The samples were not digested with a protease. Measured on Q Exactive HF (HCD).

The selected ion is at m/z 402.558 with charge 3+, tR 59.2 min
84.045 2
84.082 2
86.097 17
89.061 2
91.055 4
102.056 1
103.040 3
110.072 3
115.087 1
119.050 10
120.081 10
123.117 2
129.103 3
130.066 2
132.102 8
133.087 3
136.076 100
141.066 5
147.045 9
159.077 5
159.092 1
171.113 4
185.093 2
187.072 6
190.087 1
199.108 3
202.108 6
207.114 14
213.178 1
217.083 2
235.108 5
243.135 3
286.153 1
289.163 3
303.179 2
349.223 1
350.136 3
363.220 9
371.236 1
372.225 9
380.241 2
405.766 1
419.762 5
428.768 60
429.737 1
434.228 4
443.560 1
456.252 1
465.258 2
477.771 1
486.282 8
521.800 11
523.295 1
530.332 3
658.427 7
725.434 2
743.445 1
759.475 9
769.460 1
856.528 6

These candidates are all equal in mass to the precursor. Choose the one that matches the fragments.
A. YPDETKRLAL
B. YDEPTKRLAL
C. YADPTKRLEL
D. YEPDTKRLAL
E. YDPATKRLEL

C. The matched b and y ions number 2 for A, 2 for B, 11 for C, 2 for D and 6 for E.

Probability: 0.99
Ions assigned: Imm-Y = 136.076, y7^2 = 428.768, Imm-L/I = 86.097, a2 = 207.114, y9^2 = 521.800, y6 = 759.475, y1 = 132.102, y8^2 = 486.282, y5 = 658.427, y7 = 856.528, int(AD) = 187.072, int(AD-CO) = 159.077, b2 = 235.108, y7-H2O^2 = 419.762, int(PT-CO) = 171.113, y4 = 530.332, int(PT) = 199.108, b3 = 350.136, y2-H2O = 243.135, Imm-K-NH3 = 84.082, y6^2 = 380.241, Imm-E-H2O = 84.045, int(PTKRLE) = 725.434, Imm-E = 102.056, y6-H2O^2 = 371.236, y8-NH3^2 = 477.771